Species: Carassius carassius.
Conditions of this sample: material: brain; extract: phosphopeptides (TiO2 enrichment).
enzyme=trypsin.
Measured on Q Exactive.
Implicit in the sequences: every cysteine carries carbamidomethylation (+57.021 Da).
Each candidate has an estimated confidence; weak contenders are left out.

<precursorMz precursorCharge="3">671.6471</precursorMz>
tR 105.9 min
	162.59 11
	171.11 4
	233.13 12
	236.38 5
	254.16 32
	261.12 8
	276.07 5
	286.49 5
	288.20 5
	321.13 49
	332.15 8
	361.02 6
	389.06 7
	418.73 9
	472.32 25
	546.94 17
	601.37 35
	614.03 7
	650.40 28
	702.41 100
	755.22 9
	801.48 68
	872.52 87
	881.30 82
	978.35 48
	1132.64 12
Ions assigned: y2 = 288.20, y4 = 472.32, y5 = 601.37, y6 = 702.41, y7 = 801.48, y8 = 872.52, y10 = 1132.64, b2 = 254.16, b7 = 881.30, b8 = 978.35, int AV = 171.11, int PY-CO = 233.13, int PY = 261.12, int CD = 276.07
Top candidate: RPS[Phospho]ANCDPYAVTEALIR - almost certain
PTMs: phosphorylation on S3; Error: +0.4 ppm; Share of listed intensity explained: 76%; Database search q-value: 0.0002; Precursor neutral mass: 2011.919 Da